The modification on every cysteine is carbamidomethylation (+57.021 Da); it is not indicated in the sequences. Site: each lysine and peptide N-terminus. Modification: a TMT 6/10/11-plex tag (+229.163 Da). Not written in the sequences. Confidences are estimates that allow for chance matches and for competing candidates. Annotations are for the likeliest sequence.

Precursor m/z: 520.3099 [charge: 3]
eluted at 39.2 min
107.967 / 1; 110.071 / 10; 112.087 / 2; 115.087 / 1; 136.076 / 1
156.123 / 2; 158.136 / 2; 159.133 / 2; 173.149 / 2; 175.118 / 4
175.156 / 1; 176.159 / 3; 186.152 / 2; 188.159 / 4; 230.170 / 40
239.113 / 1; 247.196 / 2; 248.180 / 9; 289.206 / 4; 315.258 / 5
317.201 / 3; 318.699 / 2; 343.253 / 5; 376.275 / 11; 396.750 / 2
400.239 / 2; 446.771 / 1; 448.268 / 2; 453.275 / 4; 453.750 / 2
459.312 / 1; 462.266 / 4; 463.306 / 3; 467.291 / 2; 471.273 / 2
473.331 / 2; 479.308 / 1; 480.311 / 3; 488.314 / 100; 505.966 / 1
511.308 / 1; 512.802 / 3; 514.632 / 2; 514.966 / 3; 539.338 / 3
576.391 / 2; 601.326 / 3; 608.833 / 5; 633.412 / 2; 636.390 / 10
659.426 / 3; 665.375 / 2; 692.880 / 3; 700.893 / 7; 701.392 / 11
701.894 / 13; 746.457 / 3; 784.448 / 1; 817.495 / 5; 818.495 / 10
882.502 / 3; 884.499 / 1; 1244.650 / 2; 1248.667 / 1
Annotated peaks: 376.275 is y1 +K; 539.338 is y2 +Y; 636.390 is y3 +P; 318.699 is y3++; 396.750 is y4++ +R; 608.833 is y8++; 343.253 is b1 +I; 480.311 is b2 +H; 462.266 is b6++; 453.750 is b6-NH3++; 315.258 is a1; 514.632 is p-NH3+++; 110.071 is immonium H; 112.087 is immonium R-NH3; 136.076 is immonium Y; 230.170 is tag ion; 514.966 is p-NH3+++ M+1
Likeliest peptide: IHTGERPYK (prob. 0.90)
Modifications: only the fixed ones
Elemental formula: C65[13C]8H117N17[15N]2O18
Precursor error: +2.9 ppm
Bonds covered: 6 of 8
Precursor neutral mass: 1557.908 Da
Order not fixed by the main ion series: T3-E5

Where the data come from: Sample organism: Mus musculus. Experimental condition: material: CD4+ T cell blasts; extract: streptavidin affinity purification; mixed: p110δ-AviTag vs control pull-down, unstimulated vs TCR-stimulated. Enzymatic digestion was performed using trypsin. How were the spectra acquired? On Q Exactive Plus, using HCD.